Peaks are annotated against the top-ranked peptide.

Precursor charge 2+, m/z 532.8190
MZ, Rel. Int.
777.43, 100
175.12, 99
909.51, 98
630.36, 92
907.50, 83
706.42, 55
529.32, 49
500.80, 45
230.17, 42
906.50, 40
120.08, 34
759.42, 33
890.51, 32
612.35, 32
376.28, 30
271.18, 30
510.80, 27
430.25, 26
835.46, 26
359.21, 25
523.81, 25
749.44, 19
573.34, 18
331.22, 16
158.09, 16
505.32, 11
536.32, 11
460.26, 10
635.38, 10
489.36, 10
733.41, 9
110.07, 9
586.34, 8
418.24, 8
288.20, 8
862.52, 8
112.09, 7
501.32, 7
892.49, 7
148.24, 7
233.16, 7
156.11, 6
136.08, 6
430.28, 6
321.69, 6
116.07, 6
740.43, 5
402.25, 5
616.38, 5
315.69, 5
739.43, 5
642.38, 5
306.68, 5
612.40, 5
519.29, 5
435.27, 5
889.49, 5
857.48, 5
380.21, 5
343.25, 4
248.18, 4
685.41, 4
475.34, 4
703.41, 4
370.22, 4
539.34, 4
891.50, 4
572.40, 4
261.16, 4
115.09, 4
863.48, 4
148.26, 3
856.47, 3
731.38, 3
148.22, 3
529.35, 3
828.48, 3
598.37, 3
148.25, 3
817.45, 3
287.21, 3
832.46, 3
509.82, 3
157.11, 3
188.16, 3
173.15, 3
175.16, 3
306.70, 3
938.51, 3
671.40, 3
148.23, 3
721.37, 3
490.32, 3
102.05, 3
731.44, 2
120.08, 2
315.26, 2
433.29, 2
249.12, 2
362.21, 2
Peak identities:
- 777.43: b5
- 175.12: y1
- 630.36: b4
- 706.42: y6
- 529.32: b3
- 230.17: whole tag
- 120.08: imm F
- 759.42: b5-H2O
- 890.51: b6
- 612.35: b4-H2O
- 271.18: y2-NH3
- 430.25: b2
- 359.21: b1
- 523.81: parent-H2O++
- 749.44: a5
- 331.22: a1
- 158.09: y1-NH3
- 536.32: y4
- 635.38: y5
- 418.24: y3-NH3
- 288.20: y2
- 862.52: a6
- 112.09: imm R-NH3
- 501.32: a3
- 233.16: int. FL-CO
- 402.25: a2
- 519.29: y4-NH3
- 435.27: y3
- 261.16: int. FL
- 157.11: y1-H2O
- 102.05: imm E
- 249.12: int. TF
- 362.21: int. TFL
Sequence: [TMT6plex]-EAVTFLR (prob. 0.99)
Modified residues: a TMT 6/10/11-plex tag on the N-terminus; Formula: C46[13C]4H82N11[15N]O13; Calculated mass: 1063.6229 Da; Precursor mass error: +0.5 ppm; Backbone bonds with an ion: 6 of 6; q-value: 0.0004; Species: Felis catus; Measured neutral mass: 1063.623 Da

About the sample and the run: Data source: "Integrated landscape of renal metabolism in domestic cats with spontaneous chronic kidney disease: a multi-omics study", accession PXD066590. The sample material stems from Felis catus. Experimental condition: material: kidney cortex. enzyme=trypsin. MS/MS acquired on Orbitrap Fusion Lumos.